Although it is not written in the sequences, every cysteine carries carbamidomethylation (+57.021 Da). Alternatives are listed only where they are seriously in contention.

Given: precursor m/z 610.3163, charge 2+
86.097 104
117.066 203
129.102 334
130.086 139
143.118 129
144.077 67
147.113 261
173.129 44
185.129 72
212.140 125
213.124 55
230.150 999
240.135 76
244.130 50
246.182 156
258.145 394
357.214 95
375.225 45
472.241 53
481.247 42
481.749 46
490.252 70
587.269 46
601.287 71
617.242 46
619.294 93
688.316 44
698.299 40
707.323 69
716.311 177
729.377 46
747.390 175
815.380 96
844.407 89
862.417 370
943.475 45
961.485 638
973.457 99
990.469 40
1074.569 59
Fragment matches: 147.113 (y1), 481.749 (y8++), 258.145 (b2), 357.214 (b3), 472.241 (b4), 587.269 (b5), 716.311 (b6), 129.102 (y1-H2O), 130.086 (y1-NH3), 240.135 (b2-H2O), 698.299 (b6-H2O), 230.150 (a2), 688.316 (a6), 86.097 (immonium L/I)
Possible peptides:
1) KEVN(+0.98)N(+0.98)ELIMK (probable, 95%)
Molecular formula: C52H90N12O19S | Error: +1.2 ppm | Bond coverage: 6 of 9

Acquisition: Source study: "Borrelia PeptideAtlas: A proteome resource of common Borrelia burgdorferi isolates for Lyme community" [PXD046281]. The sample analysed here came from Borreliella burgdorferi. Sample conditions: run type: fraction series; strain: B31-5A4; extract: total proteome, high pH reversed-phase fractionation; fraction: fraction 5.